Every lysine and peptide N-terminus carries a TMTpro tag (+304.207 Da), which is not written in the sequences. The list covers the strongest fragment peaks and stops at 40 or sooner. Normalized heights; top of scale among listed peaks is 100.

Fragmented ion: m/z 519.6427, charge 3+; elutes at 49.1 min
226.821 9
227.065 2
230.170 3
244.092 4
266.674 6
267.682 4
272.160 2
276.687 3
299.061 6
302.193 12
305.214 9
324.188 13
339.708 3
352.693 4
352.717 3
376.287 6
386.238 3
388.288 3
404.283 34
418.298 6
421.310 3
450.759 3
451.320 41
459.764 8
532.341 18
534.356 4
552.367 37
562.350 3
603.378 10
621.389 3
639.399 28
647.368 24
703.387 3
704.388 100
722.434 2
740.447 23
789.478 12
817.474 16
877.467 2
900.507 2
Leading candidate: VQDGITSTK
Confidence in the match: 99%
Modified residues: only the fixed ones | Formula: C55[13C]14H119N13[15N]4O22 | Error: -0.3 ppm | Source protein: Outer membrane protein beta-barrel domain-containing protein (Bd2526, Q6MK84) | Position in protein: 65-73 | Measured neutral mass: 1555.906 Da
Fragment annotation: 244.092 internal QD | 267.682 y2-H2O(2+) | 272.160 internal GIT | 276.687 y2(2+) | 305.214 tag ion | 376.287 a1 | 404.283 b1 | 451.320 y1 | 532.341 b2 | 534.356 y2-H2O | 552.367 y2 | 621.389 y3-H2O | 639.399 y3 | 647.368 b3 | 704.388 b4 | 722.434 y4-H2O | 740.447 y4 | 789.478 a5 | 817.474 b5 | 900.507 b6-H2O

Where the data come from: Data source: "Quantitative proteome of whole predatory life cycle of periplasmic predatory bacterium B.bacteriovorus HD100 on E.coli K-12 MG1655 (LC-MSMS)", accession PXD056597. The sample under study is from Bdellovibrio bacteriovorus HD100. Sample conditions: strain: HD100 and K-12 MG1655; material: cell pellet; genotype: wild type; medium: Ca/HEPES buffer. Digestion of the proteins employed trypsin. MS instrument: Orbitrap Fusion Lumos.